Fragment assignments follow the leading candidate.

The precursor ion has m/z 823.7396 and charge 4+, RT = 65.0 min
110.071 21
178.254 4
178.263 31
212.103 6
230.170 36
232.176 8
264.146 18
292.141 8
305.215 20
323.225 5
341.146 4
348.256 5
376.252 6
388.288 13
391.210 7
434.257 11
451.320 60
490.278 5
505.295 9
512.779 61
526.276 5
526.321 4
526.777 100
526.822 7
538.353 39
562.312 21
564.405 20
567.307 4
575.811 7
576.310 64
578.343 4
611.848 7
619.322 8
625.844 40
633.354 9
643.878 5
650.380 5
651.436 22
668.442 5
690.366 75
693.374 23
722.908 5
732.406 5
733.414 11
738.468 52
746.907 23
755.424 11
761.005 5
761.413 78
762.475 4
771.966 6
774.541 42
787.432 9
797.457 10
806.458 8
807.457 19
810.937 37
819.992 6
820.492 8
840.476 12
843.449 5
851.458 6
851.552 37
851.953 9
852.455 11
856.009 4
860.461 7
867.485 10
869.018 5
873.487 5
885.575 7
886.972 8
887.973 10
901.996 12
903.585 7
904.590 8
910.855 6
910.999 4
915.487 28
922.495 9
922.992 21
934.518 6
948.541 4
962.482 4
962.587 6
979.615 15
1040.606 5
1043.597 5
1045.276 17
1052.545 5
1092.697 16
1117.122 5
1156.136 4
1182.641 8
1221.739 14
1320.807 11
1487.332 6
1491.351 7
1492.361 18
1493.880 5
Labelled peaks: 451.32 [y1 +K(+304.21)] | 564.41 [y2 +I] | 774.54 [y4 +PI] | 903.59 [y5 +E] | 668.44 [y6^2 +K(+304.21)] | 434.26 [b1 +(+304.21)-E] | 526.32 [b4^2 +GK(+304.21)Q] | 851.46 [b10^2] | 886.97 [b11^2 +A] | 922.50 [b12^2 +A] | 885.58 [y5-H2O] | 851.55 [y10-H2O^2] | 305.22 [tag ion] | 851.95 [b10^2 13C] | 852.46 [b10^2 13C2]
Candidate: (+304.21)-EGK(+304.21)QFSSAEEAALK(+304.21)EPIIK(+304.21) (90%)
PTMs: a TMTpro tag on the N-terminus, a TMTpro tag on K3, a TMTpro tag on K14 and a TMTpro tag on K19; Bonds covered: 10 of 18; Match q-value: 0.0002; Species: Mus musculus; Residues whose order the peaks leave open: G2-Q4, F5-E10, P16-I17
Probably co-isolated: (+304.21)-AEAGQPGHVVELQLSLSK(+304.21)/3 at m/z 824.47, with 505.30 [b2] | 538.35 [y2] | 633.35 [b4] | 651.44 [y3] | 738.47 [y4] | 761.41 [b5] | 915.49 [b7] | 979.62 [y6] | 1052.55 [b8] | 1092.70 [y7] | 1221.74 [y8] | 1320.81 [y9]

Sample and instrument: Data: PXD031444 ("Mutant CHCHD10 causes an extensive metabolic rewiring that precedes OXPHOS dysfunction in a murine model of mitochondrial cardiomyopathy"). The sample is from Mus musculus. Experimental condition: material: heart. The peptides come from proteins digested with trypsin. MS2 spectra: HCD, acquired on Orbitrap Fusion Lumos.